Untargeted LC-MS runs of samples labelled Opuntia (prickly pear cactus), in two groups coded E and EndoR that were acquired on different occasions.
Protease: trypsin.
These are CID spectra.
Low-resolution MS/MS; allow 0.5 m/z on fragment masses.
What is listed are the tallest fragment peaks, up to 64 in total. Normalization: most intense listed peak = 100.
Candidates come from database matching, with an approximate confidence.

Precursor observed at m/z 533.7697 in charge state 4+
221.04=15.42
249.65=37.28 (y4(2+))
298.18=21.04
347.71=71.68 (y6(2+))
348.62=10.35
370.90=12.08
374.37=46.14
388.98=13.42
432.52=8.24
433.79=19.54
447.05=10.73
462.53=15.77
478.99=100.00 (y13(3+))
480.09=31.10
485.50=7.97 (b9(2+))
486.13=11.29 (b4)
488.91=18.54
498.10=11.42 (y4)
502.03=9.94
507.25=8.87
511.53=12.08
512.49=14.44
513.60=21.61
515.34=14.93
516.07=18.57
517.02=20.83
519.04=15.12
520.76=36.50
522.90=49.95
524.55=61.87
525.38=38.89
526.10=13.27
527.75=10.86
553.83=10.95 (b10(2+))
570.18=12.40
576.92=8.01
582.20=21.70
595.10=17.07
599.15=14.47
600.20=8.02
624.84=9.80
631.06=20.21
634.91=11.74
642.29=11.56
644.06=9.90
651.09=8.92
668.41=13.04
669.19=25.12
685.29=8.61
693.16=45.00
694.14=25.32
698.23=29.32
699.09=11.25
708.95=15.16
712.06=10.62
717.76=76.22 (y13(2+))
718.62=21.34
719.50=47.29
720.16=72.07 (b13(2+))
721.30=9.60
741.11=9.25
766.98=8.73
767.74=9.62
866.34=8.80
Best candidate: KLEDIVPSSHNCDVPHVSR
Match confidence: 0.99
Close rivals: none close
Theoretical neutral mass: 2131.0480 Da
Precursor error: +0.8 ppm
Intensity explained: 28%
Backbone bonds with an ion: 6 of 18
Order not shown by the fragments: K1-D4, I5-V6, P7-S9, N11-D13, V14-P15, H16-R19